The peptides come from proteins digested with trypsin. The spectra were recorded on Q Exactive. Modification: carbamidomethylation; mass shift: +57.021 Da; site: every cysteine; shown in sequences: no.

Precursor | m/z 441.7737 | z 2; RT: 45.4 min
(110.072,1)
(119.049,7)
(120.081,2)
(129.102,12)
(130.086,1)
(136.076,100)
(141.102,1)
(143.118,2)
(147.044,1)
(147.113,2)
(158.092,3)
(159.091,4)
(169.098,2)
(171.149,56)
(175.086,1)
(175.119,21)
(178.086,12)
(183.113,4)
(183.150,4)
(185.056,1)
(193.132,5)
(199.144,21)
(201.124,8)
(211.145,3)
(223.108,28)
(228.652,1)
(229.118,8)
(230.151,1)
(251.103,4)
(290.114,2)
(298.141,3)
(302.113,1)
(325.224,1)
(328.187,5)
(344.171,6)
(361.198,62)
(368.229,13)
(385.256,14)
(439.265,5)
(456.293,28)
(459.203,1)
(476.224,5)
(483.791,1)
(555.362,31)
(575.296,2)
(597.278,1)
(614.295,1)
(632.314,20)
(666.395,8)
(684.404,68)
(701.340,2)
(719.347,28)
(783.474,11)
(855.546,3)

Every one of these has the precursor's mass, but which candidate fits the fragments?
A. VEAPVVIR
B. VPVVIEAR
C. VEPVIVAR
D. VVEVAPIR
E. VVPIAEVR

D, that is, VVEVAPIR.

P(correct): 0.99
Peak annotations:
- 141.102: AP-CO internal
- 158.092: y1-NH3+
- 169.098: AP internal
- 171.149: a2+
- 175.119: y1+
- 183.150: PI-CO internal
- 199.144: b2+
- 201.124: VE-CO internal
- 211.145: PI internal
- 228.652: y4++
- 229.118: VE internal
- 328.187: b3+
- 368.229: y3-NH3+
- 385.256: y3+
- 439.265: y4-NH3+
- 456.293: y4+
- 555.362: y5+
- 666.395: y6-H2O+
- 684.404: y6+
- 783.474: y7+